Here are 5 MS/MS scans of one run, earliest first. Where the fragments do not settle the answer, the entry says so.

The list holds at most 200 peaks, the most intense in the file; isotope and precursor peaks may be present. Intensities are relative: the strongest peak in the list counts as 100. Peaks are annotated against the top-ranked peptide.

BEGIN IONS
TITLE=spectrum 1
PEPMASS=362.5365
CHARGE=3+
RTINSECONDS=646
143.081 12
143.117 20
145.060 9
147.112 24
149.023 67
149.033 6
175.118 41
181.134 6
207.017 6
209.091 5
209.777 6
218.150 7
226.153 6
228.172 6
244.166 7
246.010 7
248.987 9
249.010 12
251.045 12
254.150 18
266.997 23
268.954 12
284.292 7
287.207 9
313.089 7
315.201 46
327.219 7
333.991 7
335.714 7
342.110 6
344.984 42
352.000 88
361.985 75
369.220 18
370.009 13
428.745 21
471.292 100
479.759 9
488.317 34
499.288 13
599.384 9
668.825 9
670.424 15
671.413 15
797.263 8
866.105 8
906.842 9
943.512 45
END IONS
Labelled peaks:
  147.112 y1 +K
  218.150 y2 +A
  471.292 y4 +PK(+27.99)
  599.384 y5 +K
  670.424 y6 +A
  335.714 y6^2
  428.745 y8^2 +GE
  943.512 y9 +S
  143.081 b2 +AA
Top candidate: AASGEAKPK(+27.99)AK
ID confidence: 0.90
Modifications: formylation on K9 | Backbone bonds with an ion: 7 of 10 | Residues the ladder does not order: G4-E5, P8-K9

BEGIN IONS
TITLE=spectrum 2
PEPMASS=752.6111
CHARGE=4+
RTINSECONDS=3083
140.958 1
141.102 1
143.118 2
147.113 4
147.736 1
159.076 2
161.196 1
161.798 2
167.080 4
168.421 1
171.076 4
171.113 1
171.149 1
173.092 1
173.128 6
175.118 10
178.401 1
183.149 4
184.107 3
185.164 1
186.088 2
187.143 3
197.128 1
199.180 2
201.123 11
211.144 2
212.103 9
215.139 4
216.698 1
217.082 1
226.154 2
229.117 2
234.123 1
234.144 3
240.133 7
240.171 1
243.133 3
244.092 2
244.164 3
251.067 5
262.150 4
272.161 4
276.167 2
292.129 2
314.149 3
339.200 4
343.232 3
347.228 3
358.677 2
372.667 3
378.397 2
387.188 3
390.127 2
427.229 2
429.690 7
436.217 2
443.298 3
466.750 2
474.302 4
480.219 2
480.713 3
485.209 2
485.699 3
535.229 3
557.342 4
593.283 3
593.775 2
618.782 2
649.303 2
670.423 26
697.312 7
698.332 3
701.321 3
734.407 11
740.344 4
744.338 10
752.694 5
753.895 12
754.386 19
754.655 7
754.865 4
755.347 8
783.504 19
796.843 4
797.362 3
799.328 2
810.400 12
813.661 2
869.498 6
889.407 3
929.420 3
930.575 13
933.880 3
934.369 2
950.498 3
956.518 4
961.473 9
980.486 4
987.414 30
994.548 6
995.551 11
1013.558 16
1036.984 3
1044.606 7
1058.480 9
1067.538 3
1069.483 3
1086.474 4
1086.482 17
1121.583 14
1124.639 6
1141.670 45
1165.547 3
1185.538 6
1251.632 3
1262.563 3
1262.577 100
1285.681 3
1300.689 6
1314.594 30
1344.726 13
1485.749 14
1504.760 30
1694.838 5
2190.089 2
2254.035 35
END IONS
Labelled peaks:
  147.113 y1 +K
  443.298 y4 +GPK(+14.02)
  557.342 y5 +N
  670.423 y6 +I
  783.504 y7 +I
  930.575 y8 +F
  1044.606 y9 +N
  1141.670 y10 +P
  961.473 y16^2
  387.188 b3 +KEE
  744.338 b6 +YGH
  372.667 b6^2
  429.690 b7^2 +N
  987.414 b8 +E
  1086.482 b9 +V
  1185.538 b10 +V
  593.283 b10^2
  1314.594 b11 +E
  796.843 b13^2 +YD
  933.880 b15^2 +C(+57.02)N
  1124.639 y10-NH3
  240.133 b2-H2O
  485.209 b8-H2O^2
  485.699 b8-NH3^2
  535.229 b9-NH3^2
  1058.480 a9
  480.219 internal-HNEV
Top candidate: KEEYGHNEVVEYDC(+57.02)NPNFIINGPK(+14.02)K
ID confidence: 0.80

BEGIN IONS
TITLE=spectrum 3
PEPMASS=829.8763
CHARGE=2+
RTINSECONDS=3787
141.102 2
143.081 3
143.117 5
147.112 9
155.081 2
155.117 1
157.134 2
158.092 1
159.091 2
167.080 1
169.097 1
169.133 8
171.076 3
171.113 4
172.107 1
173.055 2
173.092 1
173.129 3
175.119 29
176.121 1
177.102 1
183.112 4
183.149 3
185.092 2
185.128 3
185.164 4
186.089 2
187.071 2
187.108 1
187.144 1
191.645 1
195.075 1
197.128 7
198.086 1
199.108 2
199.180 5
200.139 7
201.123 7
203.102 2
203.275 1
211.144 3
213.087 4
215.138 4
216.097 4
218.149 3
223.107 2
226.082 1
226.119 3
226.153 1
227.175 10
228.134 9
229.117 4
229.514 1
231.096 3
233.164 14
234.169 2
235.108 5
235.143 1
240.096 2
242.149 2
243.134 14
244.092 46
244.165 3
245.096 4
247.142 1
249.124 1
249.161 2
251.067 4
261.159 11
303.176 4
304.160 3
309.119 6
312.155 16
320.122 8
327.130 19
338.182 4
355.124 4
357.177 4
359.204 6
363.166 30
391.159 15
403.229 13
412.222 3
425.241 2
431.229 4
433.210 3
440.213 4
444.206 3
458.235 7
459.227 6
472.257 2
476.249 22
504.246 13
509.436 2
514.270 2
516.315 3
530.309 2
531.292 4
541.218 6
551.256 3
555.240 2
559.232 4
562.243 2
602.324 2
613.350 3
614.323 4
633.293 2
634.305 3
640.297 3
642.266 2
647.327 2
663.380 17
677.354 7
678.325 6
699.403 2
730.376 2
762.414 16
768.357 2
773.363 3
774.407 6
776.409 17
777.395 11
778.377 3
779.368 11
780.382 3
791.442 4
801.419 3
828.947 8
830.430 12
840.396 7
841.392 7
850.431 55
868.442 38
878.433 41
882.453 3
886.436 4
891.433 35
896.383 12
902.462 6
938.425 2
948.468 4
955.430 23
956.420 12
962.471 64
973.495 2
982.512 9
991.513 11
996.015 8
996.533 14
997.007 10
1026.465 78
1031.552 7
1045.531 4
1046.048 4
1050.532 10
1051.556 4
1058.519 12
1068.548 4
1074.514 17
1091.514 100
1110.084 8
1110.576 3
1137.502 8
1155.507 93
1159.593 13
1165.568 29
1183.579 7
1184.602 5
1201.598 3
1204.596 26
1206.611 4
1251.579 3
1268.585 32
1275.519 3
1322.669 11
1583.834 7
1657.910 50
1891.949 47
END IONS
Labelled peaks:
  175.119 y1 +R
  303.176 y2 +Q
  531.292 y4 +N(+0.98)L
  678.325 y5 +M(+15.99)
  841.392 y6 +Y
  955.430 y7 +N
  1026.465 y8 +A
  1155.507 y9 +E
  1268.585 y10 +L
  244.092 b3 +AGD
  391.159 b4 +F
  504.246 b5 +L
  633.293 b6 +E
  158.092 y1-NH3
  514.270 y4-NH3
  614.323 y5-CH4SO
  891.433 y7-CH4SO
  962.471 y8-CH4SO
  1091.514 y9-CH4SO
  1137.502 y9-H2O
  1204.596 y10-CH4SO
  1251.579 y10-NH3
  226.082 b3-H2O
  216.097 a3
  363.166 a4
  476.249 a5
  320.122 internal-GDF
  357.177 internal-N(+0.98)LQ
  433.210 internal-GDFL
  176.121 y1 iso1
  245.096 b3 iso1
Top candidate: AGDFLEANYM(+15.99)N(+0.98)LQR
ID confidence: 0.75
Other candidates: AGDFLEANYM(+15.99)NLQ(+0.98)R (0.20)

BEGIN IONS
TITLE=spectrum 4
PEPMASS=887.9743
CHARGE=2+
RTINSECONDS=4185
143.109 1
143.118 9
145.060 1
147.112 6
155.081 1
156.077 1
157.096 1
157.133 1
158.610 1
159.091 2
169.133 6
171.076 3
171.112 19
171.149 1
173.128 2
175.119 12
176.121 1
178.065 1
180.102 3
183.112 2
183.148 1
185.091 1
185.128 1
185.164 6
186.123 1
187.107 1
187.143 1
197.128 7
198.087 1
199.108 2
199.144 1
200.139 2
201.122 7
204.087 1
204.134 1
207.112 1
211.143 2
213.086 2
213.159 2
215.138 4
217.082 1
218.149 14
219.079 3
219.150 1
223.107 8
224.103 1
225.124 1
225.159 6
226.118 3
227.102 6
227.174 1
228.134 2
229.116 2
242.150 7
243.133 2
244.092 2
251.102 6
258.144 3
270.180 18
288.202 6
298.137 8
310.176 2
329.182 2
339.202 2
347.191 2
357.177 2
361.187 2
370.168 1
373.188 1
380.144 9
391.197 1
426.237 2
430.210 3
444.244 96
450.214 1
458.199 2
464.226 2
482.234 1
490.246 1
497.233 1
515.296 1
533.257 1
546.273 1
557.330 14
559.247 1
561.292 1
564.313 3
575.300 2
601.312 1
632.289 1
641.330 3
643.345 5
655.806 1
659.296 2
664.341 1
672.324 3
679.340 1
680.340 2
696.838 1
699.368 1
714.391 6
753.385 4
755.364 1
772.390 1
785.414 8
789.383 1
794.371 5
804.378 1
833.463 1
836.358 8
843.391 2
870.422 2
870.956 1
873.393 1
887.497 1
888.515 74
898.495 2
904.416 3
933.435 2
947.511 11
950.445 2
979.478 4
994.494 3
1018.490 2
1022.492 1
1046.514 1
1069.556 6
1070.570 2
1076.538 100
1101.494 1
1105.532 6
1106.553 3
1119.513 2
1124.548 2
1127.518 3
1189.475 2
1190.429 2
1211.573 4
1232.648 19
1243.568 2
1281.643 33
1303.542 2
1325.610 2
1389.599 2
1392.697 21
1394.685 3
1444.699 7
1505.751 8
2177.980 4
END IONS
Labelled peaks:
  147.112 y1 +K
  218.149 y2 +A
  347.191 y3 +E
  444.244 y4 +P
  557.330 y5 +L
  947.511 y8 +NYL
  1232.648 y10 +K(+27.99)E
  696.838 y11^2 +C(+57.02)
  1505.751 y12 +L
  753.385 y12^2
  171.112 b2 +VA
  270.180 b3 +V
  1105.532 b9
  200.139 y2-H2O
  201.122 y2-NH3
  329.182 y3-H2O
  426.237 y4-H2O
  143.118 a2
  298.137 internal-PEA
  373.188 internal-VLC(+57.02)
  391.197 internal-NYL
  430.210 internal-LC(+57.02)K(+27.99)
  219.150 y2 iso1
Top candidate: VAVLC(+57.02)K(+27.99)ENYLLPEAK
ID confidence: 0.90
Modifications: carbamidomethylation on C5 and formylation on K6 | Backbone bonds with an ion: 11 of 14 | Residues the ladder does not order: V1-A2, K6-E7, N8-Y9

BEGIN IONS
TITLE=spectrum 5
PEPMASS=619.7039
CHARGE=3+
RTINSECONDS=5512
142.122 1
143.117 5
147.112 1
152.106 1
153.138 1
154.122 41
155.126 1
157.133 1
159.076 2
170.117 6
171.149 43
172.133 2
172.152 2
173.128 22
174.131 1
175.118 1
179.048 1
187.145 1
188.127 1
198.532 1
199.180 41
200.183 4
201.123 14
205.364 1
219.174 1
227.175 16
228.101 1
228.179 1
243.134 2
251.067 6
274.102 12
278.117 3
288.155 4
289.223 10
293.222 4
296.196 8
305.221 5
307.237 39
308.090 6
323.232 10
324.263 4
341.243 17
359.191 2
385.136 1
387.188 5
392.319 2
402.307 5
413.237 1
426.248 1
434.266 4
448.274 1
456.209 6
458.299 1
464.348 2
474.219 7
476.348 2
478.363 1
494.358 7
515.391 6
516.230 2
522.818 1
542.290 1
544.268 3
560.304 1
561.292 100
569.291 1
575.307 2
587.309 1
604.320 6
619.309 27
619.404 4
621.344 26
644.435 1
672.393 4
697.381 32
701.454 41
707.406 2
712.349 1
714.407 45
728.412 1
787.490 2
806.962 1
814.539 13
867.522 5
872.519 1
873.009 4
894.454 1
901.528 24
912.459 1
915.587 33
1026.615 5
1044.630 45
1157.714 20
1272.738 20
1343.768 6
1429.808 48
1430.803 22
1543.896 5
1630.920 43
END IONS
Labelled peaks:
  147.112 y1 +K
  289.223 y2 +K(+14.02)
  402.307 y3 +L
  515.391 y4 +I
  644.435 y5 +E
  701.454 y6 +G
  814.539 y7 +I
  915.587 y8 +T
  458.299 y8^2
  1044.630 y9 +E
  522.818 y9^2
  1157.714 y10 +I
  1272.738 y11 +D
  1343.768 y12 +A
  672.393 y12^2
  1543.896 y14 +IS
  1630.920 y15 +S
  227.175 b2 +IL
  1026.615 y9-H2O
  806.962 y15-H2O^2
  296.196 b3-H2O
  199.180 a2
  274.102 internal-SAD
  288.155 internal-SIS
  359.191 internal-SISA
  387.188 internal-ISAD
  413.237 internal-IGEI
  200.183 a2 iso1
  228.179 b2 iso1
Top candidate: ILSISADIETIGEILK(+14.02)K
ID confidence: 0.80
Other candidates: ILSISADIETIGEILKK(+14.02) (0.10)

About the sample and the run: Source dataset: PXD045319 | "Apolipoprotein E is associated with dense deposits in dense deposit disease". The material is from Homo sapiens. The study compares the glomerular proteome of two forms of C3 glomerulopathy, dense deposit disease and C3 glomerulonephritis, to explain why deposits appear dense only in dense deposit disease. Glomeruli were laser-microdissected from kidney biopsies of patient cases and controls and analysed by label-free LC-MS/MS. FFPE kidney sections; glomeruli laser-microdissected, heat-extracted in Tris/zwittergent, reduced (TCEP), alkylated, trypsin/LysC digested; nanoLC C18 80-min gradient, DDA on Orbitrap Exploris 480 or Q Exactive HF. Recorded for this sample: material: laser-microdissected glomeruli (FFPE kidney biopsy); clinical group: dense deposit disease. enzyme=trypsin.